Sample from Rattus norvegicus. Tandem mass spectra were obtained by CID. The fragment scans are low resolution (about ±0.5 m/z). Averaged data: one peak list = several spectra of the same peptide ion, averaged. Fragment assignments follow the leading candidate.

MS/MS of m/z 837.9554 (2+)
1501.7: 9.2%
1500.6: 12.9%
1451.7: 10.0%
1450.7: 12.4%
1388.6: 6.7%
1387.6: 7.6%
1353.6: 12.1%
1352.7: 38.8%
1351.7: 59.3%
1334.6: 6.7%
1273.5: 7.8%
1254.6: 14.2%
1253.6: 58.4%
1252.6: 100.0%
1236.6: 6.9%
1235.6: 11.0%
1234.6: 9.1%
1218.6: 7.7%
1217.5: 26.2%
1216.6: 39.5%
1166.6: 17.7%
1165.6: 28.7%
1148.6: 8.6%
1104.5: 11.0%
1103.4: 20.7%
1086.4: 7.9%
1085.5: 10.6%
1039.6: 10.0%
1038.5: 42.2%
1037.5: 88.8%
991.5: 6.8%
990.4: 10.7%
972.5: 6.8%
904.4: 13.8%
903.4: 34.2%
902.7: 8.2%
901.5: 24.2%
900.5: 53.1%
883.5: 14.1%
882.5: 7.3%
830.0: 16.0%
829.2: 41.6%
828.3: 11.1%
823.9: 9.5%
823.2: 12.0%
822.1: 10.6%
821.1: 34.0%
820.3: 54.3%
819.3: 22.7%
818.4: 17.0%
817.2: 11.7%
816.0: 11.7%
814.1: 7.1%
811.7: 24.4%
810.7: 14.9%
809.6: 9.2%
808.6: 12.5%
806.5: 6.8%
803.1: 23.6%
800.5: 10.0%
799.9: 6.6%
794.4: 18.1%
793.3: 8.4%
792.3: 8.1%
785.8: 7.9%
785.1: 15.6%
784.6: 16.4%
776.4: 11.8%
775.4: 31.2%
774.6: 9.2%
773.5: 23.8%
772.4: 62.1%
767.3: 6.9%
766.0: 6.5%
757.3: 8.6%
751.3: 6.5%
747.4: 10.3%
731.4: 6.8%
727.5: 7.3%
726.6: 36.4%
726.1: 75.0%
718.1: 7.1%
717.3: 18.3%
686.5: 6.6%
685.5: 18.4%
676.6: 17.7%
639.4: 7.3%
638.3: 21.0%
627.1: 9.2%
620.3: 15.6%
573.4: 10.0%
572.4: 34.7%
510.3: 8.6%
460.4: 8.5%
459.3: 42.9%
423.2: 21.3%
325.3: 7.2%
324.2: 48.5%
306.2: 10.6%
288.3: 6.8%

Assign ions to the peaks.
{"288.3": "y2", "459.3": "y4", "572.4": "y5", "772.4": "y7", "900.5": "y8", "1037.5": "y9", "1165.6": "y10", "1252.6": "y11", "627.1": "y11²⁺", "1351.7": "y12", "676.6": "y12²⁺", "1450.7": "y13", "726.1": "y13²⁺", "794.4": "y14²⁺", "324.2": "b3", "423.2": "b4", "510.3": "b5", "638.3": "b6", "775.4": "b7", "903.4": "b8", "990.4": "b9", "1103.4": "b10", "1216.6": "b11", "1273.5": "b12", "1387.6": "b13", "882.5": "y8-H2O", "883.5": "y8-NH3", "1148.6": "y10-NH3", "1234.6": "y11-H2O", "1235.6": "y11-NH3", "1334.6": "y12-NH3", "306.2": "b3-H2O", "620.3": "b6-H2O", "757.3": "b7-H2O", "972.5": "b9-H2O", "1085.5": "b10-H2O", "829.2": "prec-H2O²⁺", "460.4": "y4 M+1", "573.4": "y5 M+1", "639.4": "b6 M+1", "773.5": "y7 M+1", "776.4": "b7 M+1", "901.5": "y8 M+1", "904.4": "b8 M+1", "991.5": "b9 M+1", "1038.5": "y9 M+1", "1104.5": "b10 M+1", "1166.6": "y10 M+1", "1217.5": "b11 M+1", "1236.6": "y11-NH3 M+1", "1253.6": "y11 M+1", "1352.7": "y12 M+1", "1388.6": "b13 M+1", "1451.7": "y13 M+1"}

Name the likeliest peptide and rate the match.
SHVVSQHQSLLGNIR
Estimated confidence: 0.99